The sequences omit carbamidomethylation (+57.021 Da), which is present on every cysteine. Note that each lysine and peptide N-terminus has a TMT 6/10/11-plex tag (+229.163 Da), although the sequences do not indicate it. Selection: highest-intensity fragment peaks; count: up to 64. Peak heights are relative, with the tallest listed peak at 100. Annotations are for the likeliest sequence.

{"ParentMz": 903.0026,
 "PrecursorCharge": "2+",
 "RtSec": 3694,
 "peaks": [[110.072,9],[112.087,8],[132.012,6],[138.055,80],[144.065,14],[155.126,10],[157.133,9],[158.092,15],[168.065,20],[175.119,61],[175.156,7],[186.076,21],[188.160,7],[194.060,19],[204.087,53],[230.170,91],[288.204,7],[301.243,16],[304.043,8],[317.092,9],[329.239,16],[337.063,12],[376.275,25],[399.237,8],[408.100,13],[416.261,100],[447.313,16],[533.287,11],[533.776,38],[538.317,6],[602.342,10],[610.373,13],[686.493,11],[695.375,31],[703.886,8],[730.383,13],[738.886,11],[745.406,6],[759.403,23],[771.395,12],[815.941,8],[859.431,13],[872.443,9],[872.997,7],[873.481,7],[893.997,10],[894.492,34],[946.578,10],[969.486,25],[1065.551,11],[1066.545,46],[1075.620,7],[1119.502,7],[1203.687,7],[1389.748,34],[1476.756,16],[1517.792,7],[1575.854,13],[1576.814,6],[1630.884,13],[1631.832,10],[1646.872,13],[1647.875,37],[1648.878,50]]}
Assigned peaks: y1 +R 175.119, y2 +I 288.204, y3 +Q 416.261, y6 +QAD 730.383, y7 +E 859.431, y9 +ME 1119.502, y10 +K 1476.756, y10++ 738.886, b1 +V 329.239, b2 +K 686.493, b4 +ME 946.578, b5 +E 1075.620, b5++ 538.317, b6 +Q 1203.687, b6++ 602.342, b8 +AD 1389.748, b8++ 695.375, b9 +Q 1517.792, b9++ 759.403, b10 +I 1630.884, b10++ 815.941, y1-NH3 158.092, y3-NH3 399.237, a1 301.243, prec-H2O++ 893.997, prec-NH3++ 894.492, immonium R-NH3 112.087, tag ion 230.170
Rank 1: VKMEEQADQIR
How sure: secure
Formula: C71[13C]8H135N19[15N]2O24S
Calculated monoisotopic mass: 1803.9919 Da
Precursor mass error: -0.7 ppm
Observed mass: 1803.991 Da
Order taken from the database: M3-E4, A7-D8

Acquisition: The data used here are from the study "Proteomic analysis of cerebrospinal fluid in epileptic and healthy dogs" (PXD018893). Origin (species): Canis lupus familiaris. Recorded for this sample: material: cerebrospinal fluid. Digestion was done with trypsin. The instrument was Q Exactive Plus.